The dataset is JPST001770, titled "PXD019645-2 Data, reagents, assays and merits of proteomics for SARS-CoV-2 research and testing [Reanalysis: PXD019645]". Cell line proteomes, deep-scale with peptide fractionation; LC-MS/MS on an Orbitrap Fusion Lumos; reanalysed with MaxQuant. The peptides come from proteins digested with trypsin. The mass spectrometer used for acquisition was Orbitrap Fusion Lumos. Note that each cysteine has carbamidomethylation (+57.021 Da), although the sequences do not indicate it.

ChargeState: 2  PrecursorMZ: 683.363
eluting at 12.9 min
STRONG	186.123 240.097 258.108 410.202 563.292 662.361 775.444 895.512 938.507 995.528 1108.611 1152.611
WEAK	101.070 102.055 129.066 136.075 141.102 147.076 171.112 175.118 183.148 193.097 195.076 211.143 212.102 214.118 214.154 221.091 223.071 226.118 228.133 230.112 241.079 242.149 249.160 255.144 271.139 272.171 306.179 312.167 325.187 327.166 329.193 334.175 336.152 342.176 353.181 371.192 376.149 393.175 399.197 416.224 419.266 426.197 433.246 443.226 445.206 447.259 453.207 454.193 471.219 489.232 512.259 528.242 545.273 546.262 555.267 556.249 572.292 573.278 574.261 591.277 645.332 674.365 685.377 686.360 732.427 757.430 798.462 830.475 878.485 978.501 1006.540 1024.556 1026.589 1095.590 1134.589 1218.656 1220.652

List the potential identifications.
1) EQLGYIVFSGPR	0.99

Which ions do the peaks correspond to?
101.070 (immonium Q), 102.055 (a_1), 136.075 (immonium Y), 171.112 (int(LG)), 175.118 (y_1), 193.097 (int(GY-CO)), 214.154 (int(QL-CO)), 221.091 (int(GY)), 230.112 (a_2), 240.097 (b_2-H2O), 241.079 (b_2-NH3), 242.149 (int(QL)), 255.144 (y_2-NH3), 258.108 (b_2), 272.171 (y_2), 312.167 (y_3-NH3), 329.193 (y_3), 334.175 (int(LGY)), 353.181 (b_3-H2O), 371.192 (b_3), 399.197 (y_4-NH3), 410.202 (b_4-H2O), 416.224 (y_4), 433.246 (int(GYIV)), 447.259 (int(LGYI)), 546.262 (y_5-NH3), 563.292 (y_5), 591.277 (b_5), 645.332 (y_6-NH3), 662.361 (y_6), 757.430 (y_7-H2O), 775.444 (y_7), 938.507 (y_8), 978.501 (y_9-NH3), 995.528 (y_9), 1108.611 (y_10), 1218.656 (y_11-H2O)